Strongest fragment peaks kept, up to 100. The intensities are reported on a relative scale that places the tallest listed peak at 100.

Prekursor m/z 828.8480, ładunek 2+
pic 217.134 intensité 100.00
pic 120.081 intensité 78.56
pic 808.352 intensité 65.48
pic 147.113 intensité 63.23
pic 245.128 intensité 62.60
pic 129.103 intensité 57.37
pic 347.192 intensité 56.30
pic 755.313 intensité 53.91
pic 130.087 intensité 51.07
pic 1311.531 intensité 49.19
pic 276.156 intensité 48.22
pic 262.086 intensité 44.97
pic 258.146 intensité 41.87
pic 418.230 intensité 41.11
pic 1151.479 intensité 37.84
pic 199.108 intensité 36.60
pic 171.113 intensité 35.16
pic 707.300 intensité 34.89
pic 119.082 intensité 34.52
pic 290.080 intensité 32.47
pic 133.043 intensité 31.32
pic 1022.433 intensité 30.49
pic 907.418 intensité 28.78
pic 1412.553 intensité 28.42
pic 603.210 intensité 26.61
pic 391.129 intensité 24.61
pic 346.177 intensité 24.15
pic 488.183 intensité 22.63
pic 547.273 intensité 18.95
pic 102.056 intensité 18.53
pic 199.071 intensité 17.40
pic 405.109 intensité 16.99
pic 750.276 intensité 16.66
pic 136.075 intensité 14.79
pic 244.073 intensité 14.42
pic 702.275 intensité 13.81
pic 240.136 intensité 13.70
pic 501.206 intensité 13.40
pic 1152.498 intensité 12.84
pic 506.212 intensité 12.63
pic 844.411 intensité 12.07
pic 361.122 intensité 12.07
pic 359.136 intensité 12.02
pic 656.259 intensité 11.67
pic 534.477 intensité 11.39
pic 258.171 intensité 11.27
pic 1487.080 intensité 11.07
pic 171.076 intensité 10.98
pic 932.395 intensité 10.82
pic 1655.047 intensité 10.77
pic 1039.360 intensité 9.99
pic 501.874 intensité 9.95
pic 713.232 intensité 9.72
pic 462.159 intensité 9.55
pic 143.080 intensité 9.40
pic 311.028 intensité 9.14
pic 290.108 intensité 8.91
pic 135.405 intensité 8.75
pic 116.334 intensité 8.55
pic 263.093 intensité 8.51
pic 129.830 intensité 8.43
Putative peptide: FPTC[Carbamidomethyl]EDVTC[Carbamidomethyl]EAAEK, probability 99%
Formula: C68H105N17O27S2
Error: +0.4 ppm
Intensity explained: 83%
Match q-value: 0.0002
Source protein: Complement factor H (cfhl5, A0ABM3CBB4)
Residues: 220-233
Taxon: Salmo salar
Fragment ions:
147.113: y1
276.156: y2
347.192: y3
418.230: y4
547.273: y5
707.300: y6
808.352: y7
907.418: y8
1022.433: y9
1151.479: y10
1311.531: y11
656.259: y11^2
1412.553: y12
755.313: y13^2
245.128: b2
346.177: b3
506.212: b4
750.276: b6
129.103: y1-18
130.087: y1-17
258.146: y2-18
932.395: b8-18
217.134: a2
143.080: int. AA
171.113: int. PT-28
199.108: int. PT
244.073: int. TC[Carbamidomethyl]-18
262.086: int. TC[Carbamidomethyl]
290.080: int. C[Carbamidomethyl]E
359.136: int. PTC[Carbamidomethyl]
391.129: int. TC[Carbamidomethyl]E
405.109: int. C[Carbamidomethyl]ED
488.183: int. PTC[Carbamidomethyl]E
603.210: int. PTC[Carbamidomethyl]ED
702.275: int. PTC[Carbamidomethyl]EDV
102.056: immonium E
120.081: immonium F
133.043: immonium C(cam)

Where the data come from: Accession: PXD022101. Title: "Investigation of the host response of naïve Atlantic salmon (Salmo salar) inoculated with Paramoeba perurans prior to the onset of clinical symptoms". Sample source (organism): Salmo salar. Protease: trypsin. Acquisition: HCD on Q Exactive.